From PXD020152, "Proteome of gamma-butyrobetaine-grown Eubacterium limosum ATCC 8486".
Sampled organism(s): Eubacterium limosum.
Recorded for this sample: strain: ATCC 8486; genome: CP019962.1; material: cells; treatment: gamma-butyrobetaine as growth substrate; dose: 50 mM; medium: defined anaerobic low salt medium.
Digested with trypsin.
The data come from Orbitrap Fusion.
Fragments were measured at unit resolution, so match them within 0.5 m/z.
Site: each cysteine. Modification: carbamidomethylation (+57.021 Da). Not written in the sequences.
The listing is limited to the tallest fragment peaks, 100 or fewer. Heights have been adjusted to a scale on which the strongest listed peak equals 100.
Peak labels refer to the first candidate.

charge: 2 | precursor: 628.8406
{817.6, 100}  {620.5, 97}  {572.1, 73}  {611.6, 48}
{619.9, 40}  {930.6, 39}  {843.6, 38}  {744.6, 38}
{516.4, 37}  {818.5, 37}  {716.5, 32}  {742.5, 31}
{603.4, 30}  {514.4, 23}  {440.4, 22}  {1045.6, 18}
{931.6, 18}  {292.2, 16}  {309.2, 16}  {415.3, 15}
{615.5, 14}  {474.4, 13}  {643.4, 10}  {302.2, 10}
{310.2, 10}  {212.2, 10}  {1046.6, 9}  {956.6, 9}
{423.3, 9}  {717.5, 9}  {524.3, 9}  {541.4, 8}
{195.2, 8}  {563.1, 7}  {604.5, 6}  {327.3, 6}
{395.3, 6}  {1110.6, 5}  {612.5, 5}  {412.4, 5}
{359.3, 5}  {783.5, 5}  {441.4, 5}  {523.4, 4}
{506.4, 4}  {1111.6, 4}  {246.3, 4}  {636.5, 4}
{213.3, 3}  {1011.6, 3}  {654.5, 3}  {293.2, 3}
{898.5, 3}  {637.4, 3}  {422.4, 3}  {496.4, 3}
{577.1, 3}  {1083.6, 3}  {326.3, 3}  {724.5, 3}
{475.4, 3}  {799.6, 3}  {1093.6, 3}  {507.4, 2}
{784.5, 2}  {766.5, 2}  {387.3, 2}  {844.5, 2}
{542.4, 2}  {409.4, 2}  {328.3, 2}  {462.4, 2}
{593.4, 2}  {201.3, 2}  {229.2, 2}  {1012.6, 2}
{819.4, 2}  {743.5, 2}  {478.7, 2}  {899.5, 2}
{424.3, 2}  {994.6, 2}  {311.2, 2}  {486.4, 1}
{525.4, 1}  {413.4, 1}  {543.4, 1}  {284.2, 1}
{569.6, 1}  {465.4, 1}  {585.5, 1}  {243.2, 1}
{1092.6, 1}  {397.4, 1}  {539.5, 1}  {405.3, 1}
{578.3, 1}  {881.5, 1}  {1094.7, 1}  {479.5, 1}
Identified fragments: 246.3 is y2 +VK | 359.3 is y3 +L | 474.4 is y4 +D | 603.4 is y5 +E | 302.2 is y5++ | 716.5 is y6 +I | 817.6 is y7 +T | 409.4 is y7++ | 930.6 is y8 +I | 1045.6 is y9 +D | 572.1 is y10++ +P | 212.2 is b2 +NP | 327.3 is b3 +D | 440.4 is b4 +I | 541.4 is b5 +T | 654.5 is b6 +I | 783.5 is b7 +E | 898.5 is b8 +D | 1011.6 is b9 +L | 1110.6 is b10 +V | 799.6 is y7-H2O | 514.4 is y9-H2O++ | 195.2 is b2-NH3 | 309.2 is b3-H2O | 422.4 is b4-H2O | 423.3 is b4-NH3 | 524.3 is b5-NH3 | 636.5 is b6-H2O | 766.5 is b7-NH3 | 1093.6 is b10-NH3 | 412.4 is a4 | 619.9 is precursor-H2O++ | 424.3 is b4-NH3 13C | 441.4 is b4 13C | 475.4 is y4 13C | 525.4 is b5-NH3 13C | 542.4 is b5 13C | 604.5 is y5 13C | 717.5 is y6 13C | 784.5 is b7 13C | 818.5 is y7 13C | 899.5 is b8 13C | 931.6 is y8 13C | 1012.6 is b9 13C | 1046.6 is y9 13C | 1094.7 is b10-NH3 13C | 1111.6 is b10 13C
What it could be:
- NPDITIEDLVK: 0.99
Mods: none
Precursor error: +0.5 ppm
Bond coverage: 10 of 10
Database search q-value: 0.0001
Precursor neutral mass: 1255.667 Da
Order not shown by the fragments: none